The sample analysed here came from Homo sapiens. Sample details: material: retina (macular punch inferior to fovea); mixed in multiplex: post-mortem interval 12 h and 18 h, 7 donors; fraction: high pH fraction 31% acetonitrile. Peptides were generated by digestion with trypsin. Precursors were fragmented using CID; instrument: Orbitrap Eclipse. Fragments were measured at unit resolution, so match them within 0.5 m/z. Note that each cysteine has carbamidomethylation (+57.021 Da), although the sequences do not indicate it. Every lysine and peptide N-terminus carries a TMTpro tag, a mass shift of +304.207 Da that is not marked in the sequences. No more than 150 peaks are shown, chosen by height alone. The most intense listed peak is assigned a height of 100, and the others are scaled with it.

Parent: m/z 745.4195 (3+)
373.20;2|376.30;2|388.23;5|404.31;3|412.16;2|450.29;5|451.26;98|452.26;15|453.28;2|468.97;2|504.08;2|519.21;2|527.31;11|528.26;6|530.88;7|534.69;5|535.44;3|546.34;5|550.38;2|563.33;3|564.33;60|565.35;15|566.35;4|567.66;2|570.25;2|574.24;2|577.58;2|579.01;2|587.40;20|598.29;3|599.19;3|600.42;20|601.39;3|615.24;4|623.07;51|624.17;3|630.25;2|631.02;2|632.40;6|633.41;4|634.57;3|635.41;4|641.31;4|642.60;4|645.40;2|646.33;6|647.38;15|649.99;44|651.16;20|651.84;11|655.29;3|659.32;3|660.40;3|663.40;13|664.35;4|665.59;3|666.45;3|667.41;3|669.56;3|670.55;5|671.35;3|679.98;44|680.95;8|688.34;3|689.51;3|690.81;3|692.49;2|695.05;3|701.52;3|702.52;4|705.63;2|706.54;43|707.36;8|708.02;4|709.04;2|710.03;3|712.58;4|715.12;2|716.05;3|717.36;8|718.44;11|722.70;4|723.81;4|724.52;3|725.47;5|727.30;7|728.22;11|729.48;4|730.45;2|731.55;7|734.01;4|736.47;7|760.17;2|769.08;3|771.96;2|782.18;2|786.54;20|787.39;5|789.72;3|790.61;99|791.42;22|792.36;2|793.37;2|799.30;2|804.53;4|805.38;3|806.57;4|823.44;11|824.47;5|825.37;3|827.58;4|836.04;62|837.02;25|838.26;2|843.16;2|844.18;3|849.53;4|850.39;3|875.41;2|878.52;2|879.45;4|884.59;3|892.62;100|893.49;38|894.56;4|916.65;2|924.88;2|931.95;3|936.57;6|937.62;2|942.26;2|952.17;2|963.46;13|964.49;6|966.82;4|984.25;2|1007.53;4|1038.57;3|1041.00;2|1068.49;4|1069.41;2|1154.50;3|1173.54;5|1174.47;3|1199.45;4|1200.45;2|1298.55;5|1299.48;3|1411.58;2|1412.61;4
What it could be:
1. DIGYSDIMVLCVLK: 90%
Elemental formula: C88[13C]14H170N18[15N]4O28S2
Precursor error: +0.9 ppm
Intensity explained: 41%
From protein: Phosphoribosyltransferase domain-containing protein 1 (PRTFDC1, Q9NRG1)
Measured neutral mass: 2233.237 Da
Residues the ladder does not order: D1-I7
Ion assignments:
  451.26 y(1)
  452.26 y(1) iso1
  564.33 y(2)
  565.35 y(2) iso1
  600.42 b(8)^2+
  649.99 b(9)^2+
  663.40 y(3)
  664.35 y(3) iso1
  706.54 b(10)^2+
  786.54 b(11)^2+
  823.44 y(4)
  824.47 y(4) iso1
  836.04 b(12)^2+
  892.62 b(13)^2+
  936.57 y(5)
  937.62 y(5) iso1
  1068.49 b(7)
  1069.41 b(7) iso1
  1199.45 b(8)
  1200.45 b(8) iso1
  1298.55 b(9)
  1299.48 b(9) iso1